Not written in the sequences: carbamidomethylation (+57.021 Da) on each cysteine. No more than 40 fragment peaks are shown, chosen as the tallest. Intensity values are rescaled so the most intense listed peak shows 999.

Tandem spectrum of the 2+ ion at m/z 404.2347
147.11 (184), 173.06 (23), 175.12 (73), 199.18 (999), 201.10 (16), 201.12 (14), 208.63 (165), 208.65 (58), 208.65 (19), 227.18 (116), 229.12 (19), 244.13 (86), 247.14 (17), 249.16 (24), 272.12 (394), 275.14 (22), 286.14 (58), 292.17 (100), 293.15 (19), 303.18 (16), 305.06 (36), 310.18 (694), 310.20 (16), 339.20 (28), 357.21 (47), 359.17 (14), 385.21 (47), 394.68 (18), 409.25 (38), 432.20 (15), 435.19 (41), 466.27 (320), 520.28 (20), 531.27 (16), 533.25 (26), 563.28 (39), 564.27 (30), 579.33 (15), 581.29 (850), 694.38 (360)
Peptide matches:
1. LIDGVYK, very strong
Formula: C38H62N8O11; Error: +1.3 ppm; Intensity explained: 85%; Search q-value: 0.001; Protein: Inter-alpha-trypsin inhibitor heavy chain H5 (Itih5, Q8BJD1); Residues whose order the peaks leave open: none
Assigned peaks: y1 = 147.11, internal DG = 173.06, a2 = 199.18, internal ID-CO = 201.12, b2 = 227.18, internal ID = 229.12, internal DGV = 272.12, internal IDG = 286.14, y2-H2O = 292.17, y2-NH3 = 293.15, y2 = 310.18, internal IDGV = 385.21, y3 = 409.25, internal DGVY = 435.19, y4 = 466.27, y5-H2O = 563.28, y5-NH3 = 564.27, y5 = 581.29, y6 = 694.38

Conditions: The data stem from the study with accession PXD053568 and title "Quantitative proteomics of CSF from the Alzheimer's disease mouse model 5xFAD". The sample was sourced from Mus musculus. Sample conditions: material: cerebrospinal fluid. Proteolysis: trypsin. Instrument = Q Exactive HF; fragmentation = HCD.